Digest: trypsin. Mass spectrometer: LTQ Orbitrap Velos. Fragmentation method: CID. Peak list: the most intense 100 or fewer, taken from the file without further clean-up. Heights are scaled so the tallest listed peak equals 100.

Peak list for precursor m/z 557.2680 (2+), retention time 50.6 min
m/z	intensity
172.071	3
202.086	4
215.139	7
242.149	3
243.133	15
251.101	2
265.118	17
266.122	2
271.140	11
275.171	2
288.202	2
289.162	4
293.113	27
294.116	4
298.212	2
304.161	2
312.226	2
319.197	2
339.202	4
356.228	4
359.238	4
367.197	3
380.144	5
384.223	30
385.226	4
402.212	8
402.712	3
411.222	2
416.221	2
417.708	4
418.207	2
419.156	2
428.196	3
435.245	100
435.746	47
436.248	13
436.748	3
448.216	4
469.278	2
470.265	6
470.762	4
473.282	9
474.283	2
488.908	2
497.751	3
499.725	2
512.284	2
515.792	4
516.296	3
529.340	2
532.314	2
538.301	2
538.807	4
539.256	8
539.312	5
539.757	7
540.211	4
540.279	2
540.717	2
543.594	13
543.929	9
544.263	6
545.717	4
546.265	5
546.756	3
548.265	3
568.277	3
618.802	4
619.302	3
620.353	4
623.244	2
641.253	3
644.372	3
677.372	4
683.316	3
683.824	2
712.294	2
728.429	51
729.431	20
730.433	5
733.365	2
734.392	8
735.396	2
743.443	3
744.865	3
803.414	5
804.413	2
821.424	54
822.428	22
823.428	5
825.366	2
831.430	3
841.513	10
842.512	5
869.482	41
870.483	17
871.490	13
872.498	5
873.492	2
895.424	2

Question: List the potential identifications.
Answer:
- YESGGFALNR | almost certain, 99%

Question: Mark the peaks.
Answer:
821.424: y8
293.113: b2
822.428: y8 13C
265.118: a2
473.282: y4
734.392: y7
402.212: y8-H2O++
803.414: y8-H2O
823.428: y8 13C2
380.144: b3
289.162: y2
294.116: b2 13C
620.353: y5
677.372: y6
641.253: b6
548.265: prec-H2O++
402.712: y8-H2O++ 13C
735.396: y7 13C
712.294: b7
474.283: y4 13C
804.413: y8-H2O 13C
266.122: a2 13C
623.244: b6-H2O
419.156: b4-H2O

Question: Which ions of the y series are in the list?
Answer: y2, y4, y5, y6, y7 and y8.

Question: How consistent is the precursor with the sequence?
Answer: Calculated m/z 557.2698 implies an error of -3.3 ppm.

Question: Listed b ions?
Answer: b2, b3, b6 and b7.